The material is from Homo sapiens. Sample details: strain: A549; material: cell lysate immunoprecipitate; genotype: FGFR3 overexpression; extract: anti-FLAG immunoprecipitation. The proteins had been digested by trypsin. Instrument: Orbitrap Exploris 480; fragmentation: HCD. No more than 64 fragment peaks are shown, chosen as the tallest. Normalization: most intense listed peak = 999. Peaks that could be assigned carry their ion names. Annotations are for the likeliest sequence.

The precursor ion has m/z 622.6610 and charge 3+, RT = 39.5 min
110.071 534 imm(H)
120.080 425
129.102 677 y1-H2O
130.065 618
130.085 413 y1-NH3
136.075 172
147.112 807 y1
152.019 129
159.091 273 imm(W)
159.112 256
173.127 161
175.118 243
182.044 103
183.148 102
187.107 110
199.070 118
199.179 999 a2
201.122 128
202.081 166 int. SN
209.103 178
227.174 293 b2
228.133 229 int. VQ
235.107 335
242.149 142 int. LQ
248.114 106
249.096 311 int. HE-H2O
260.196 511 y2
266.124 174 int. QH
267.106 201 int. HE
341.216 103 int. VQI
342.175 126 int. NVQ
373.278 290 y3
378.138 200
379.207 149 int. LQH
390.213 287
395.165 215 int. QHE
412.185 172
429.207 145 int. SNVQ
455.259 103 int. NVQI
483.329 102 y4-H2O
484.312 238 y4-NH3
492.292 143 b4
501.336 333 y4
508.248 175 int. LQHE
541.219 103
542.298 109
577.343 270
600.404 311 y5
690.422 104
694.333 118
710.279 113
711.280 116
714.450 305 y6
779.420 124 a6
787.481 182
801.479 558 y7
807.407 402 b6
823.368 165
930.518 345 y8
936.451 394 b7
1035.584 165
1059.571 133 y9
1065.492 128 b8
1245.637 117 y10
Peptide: LLQHEWEESNVQILK (prob. 0.99)
PTMs: none; Molecular formula: C84H132N22O26; Matched intensity: 67%; Cleavages seen: 12 of 14; Protein: Zinc finger C3H1 domain-containing protein (ZFC3H1, O60293); Measured neutral mass: 1864.961 Da